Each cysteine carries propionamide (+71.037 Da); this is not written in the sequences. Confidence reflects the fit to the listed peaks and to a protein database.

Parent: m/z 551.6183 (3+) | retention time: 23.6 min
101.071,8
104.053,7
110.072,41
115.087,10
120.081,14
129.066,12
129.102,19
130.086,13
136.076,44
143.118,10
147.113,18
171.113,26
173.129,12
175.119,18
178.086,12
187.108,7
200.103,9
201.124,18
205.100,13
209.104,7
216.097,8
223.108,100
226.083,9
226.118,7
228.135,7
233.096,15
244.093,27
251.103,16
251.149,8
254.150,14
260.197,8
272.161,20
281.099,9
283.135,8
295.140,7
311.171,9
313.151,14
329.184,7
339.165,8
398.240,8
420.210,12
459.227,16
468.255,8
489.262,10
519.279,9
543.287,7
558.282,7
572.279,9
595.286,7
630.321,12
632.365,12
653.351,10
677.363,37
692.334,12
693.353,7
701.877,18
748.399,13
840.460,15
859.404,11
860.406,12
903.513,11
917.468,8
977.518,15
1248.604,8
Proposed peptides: {"SYPTNIHSVQEHLK": 0.90}
PTMs: none
Molecular formula: C73H113N21O23
Monoisotopic mass: 1651.8318 Da
Share of listed intensity explained: 43%
Backbone bonds with an ion: 6 of 13
Residues the ladder does not order: S1-Y2, T4-I6, S8-H12
Explained peaks:
147.113: y1
260.197: y2
840.460: y7
977.518: y8
489.262: y8++
653.351: y11++
701.877: y12++
468.255: y12+++
251.103: b2
129.102: y1-H2O
130.086: y1-NH3
233.096: b2-H2O
223.108: a2
295.140: int PTN-H2O
311.171: int TNI-H2O
313.151: int PTN
329.184: int TNI
101.071: Q immonium
110.072: H immonium
136.076: Y immonium

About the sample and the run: Digestion protease: trypsin. The instrument was Q Exactive.